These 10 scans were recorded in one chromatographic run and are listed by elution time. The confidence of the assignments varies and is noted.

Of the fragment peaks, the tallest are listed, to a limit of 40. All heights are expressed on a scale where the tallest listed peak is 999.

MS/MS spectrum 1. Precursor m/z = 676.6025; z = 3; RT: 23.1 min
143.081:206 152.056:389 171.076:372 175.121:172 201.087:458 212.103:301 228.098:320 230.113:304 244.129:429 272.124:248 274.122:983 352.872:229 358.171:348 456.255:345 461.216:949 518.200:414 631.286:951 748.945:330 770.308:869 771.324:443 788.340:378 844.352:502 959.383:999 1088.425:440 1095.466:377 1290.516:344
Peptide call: IC(cam)TQQM(ox)AEDGC(cam)DM(ox)THAK
Posterior probability: 0.60
Measured neutral mass: 2026.786 Da
Ions assigned:
456.255	y4
274.122	b2
631.286	b5

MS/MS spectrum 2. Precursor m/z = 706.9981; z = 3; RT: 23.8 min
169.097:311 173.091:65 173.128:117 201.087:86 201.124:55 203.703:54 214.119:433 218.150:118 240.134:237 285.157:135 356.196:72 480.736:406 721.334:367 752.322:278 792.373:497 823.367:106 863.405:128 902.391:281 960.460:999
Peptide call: AAAAAEGDTATGATPAASTDAEAK
Posterior probability: 0.90
Measured neutral mass: 2117.972 Da
Ions assigned:
218.150	y2
721.334	y7
792.373	y8
863.405	y9
960.460	y10
480.736	y10(2+)
214.119	b3
285.157	b4
356.196	b5
201.124	y2-17
169.097	PA internal
173.091	TA internal
201.087	AE internal
240.134	PAA internal

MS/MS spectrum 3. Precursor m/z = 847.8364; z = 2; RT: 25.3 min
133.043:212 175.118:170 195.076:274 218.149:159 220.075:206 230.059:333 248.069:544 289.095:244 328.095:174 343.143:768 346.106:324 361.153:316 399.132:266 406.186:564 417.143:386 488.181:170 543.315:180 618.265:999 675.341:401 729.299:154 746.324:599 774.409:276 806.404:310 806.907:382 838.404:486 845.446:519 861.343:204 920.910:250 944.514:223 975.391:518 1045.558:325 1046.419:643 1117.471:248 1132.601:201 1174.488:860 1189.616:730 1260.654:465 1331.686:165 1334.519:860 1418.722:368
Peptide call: C(cam)SIC(cam)GAANDQPDAC(cam)R
Posterior probability: 0.99
Measured neutral mass: 1693.658 Da
Ions assigned:
175.118	y1
406.186	y3
618.265	y5
746.324	y6
861.343	y7
975.391	y8
1117.471	y10
1174.488	y11
1334.519	y12
248.069	b2
361.153	b3
729.299	y6-17
230.059	b2-18
343.143	b3-18
133.043	a1
220.075	a2
289.095	C(cam)GA internal

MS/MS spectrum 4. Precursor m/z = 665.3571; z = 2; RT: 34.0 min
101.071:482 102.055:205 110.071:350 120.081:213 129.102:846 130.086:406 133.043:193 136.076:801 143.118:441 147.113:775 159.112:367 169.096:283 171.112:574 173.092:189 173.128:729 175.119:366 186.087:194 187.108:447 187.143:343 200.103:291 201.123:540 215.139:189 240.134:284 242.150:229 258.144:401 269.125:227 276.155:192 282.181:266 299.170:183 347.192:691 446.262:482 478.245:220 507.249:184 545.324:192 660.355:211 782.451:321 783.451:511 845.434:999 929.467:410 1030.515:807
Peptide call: VSLGQGQDVVAEK
Posterior probability: 0.99
Measured neutral mass: 1328.700 Da
Ions assigned:
147.113	y1
276.155	y2
347.192	y3
446.262	y4
545.324	y5
660.355	y6
845.434	y8
1030.515	y10
187.108	b2
129.102	y1-18
130.086	y1-17
258.144	y2-18
478.245	y9-18(2+)
507.249	y10-17(2+)
169.096	b2-18
282.181	b3-18
159.112	a2
143.118	LG-28 internal
171.112	LG internal
173.128	SL-28 internal
186.087	GQ internal
201.123	SL internal
299.170	LGQ internal
101.071	imm. Q
102.055	imm. E

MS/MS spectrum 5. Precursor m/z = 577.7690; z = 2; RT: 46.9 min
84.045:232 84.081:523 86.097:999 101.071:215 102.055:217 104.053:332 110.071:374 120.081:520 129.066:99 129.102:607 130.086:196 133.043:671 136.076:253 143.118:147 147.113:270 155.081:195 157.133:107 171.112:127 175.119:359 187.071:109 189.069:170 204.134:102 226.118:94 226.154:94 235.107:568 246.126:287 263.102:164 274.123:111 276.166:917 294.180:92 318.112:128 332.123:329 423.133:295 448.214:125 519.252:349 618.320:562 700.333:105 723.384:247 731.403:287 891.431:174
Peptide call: MGENPGFQFK
Posterior probability: 0.90
Measured neutral mass: 1153.523 Da
Ions assigned:
147.113	y1
294.180	y2
723.384	y6
189.069	b2
318.112	b3
129.102	y1-18
130.086	y1-17
84.045	imm. E-18
84.081	imm. K-17
101.071	imm. Q
102.055	imm. E
104.053	imm. M
120.081	imm. F
Looks chimeric with: DFC(cam)IVAGDTR [z=2] - y1 175.119, b2 263.102, y2 276.166, b3 423.133, y4 448.214, y5 519.252, y6 618.320, y7 731.403, y8 891.431

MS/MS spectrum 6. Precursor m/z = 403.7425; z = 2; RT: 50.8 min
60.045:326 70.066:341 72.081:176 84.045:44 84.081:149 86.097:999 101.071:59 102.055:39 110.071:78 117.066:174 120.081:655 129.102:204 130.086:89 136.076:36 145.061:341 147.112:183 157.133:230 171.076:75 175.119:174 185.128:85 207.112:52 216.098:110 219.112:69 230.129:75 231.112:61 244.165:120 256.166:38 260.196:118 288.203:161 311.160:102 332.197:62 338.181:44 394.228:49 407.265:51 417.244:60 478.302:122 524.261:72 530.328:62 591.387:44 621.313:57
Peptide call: SQALLFK
Posterior probability: 0.35
Runners-up: NTLFAIK, probability 0.20
More than one peptide fits the precursor and some of the fragments.
Measured neutral mass: 805.470 Da
Ions assigned (top candidate):
147.112	y1
407.265	y3
591.387	y5
216.098	b2
129.102	y1-18
130.086	y1-17
60.045	a1
157.133	AL-28 internal
185.128	AL internal
84.045	imm. Q-17
84.081	imm. K-17
86.097	imm. L/I
101.071	imm. Q
120.081	imm. F

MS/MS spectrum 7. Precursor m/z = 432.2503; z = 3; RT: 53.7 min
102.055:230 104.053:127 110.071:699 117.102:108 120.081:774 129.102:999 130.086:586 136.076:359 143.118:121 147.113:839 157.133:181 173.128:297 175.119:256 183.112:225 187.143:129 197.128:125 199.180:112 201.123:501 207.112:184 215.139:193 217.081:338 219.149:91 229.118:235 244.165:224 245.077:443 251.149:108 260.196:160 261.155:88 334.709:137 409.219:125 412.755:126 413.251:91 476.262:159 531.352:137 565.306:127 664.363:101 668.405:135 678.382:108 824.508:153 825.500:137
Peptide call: LDELGVHSIAIK
Posterior probability: 0.99
Measured neutral mass: 1293.729 Da
Ions assigned:
147.113	y1
260.196	y2
531.352	y5
668.405	y6
334.709	y6(2+)
824.508	y8
412.755	y8(2+)
229.118	b2
129.102	y1-18
130.086	y1-17
201.123	a2
409.219	HSIA internal
102.055	imm. E
110.071	imm. H

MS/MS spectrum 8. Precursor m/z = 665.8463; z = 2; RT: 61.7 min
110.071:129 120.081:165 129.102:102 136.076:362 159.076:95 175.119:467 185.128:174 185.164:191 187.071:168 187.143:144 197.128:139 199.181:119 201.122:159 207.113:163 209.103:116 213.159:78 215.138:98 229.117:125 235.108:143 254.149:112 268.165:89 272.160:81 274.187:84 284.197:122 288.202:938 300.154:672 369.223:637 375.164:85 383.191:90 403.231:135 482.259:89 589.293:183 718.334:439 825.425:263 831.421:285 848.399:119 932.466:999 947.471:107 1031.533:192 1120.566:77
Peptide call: ADLVTIEADDIR
Posterior probability: 0.99
Measured neutral mass: 1329.678 Da
Ions assigned:
175.119	y1
288.202	y2
403.231	y3
589.293	y5
718.334	y6
831.421	y7
932.466	y8
1031.533	y9
187.071	b2
300.154	b3
482.259	b5-18
159.076	a2
272.160	a3
185.164	LV-28 internal
187.143	TI-28 internal
197.128	TI-18 internal
201.122	VT internal
213.159	LV internal
215.138	TI internal
229.117	DL internal

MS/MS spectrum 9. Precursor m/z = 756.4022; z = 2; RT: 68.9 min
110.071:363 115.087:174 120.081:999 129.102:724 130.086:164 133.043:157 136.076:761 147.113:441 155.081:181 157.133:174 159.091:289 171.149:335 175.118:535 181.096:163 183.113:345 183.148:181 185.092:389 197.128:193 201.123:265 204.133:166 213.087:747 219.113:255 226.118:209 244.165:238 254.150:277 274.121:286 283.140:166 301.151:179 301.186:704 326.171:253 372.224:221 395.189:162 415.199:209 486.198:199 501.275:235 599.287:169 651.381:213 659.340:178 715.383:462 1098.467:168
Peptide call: VVPDIC(cam)LPM(ox)VAPGK
Posterior probability: 0.90
Measured neutral mass: 1510.790 Da
Ions assigned:
147.113	y1
204.133	y2
301.186	y3
372.224	y4
715.383	y7
129.102	y1-18
130.086	y1-17
651.381	y7-64
171.149	a2
133.043	imm. C(cam)

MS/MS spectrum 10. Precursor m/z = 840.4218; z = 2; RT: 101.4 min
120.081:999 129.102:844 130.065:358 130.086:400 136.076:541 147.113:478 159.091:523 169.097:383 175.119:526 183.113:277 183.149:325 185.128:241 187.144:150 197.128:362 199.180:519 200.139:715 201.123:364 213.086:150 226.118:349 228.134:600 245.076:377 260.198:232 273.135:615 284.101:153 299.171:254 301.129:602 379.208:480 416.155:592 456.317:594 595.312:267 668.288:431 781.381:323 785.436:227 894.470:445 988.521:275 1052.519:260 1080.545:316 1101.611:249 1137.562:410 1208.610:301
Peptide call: NWDVLNETITM(ox)LSK
Posterior probability: 0.90
Measured neutral mass: 1678.829 Da
Ions assigned:
147.113	y1
595.312	y5
1052.519	y9
301.129	b2
416.155	b3
129.102	y1-18
130.086	y1-17
1101.611	y10-64
284.101	b2-17
273.135	a2
159.091	imm. W

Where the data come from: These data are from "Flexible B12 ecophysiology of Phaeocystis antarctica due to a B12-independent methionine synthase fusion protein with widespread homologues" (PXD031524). Sample organism: Phaeocystis antarctica. Digested with trypsin. MS used: Q Exactive.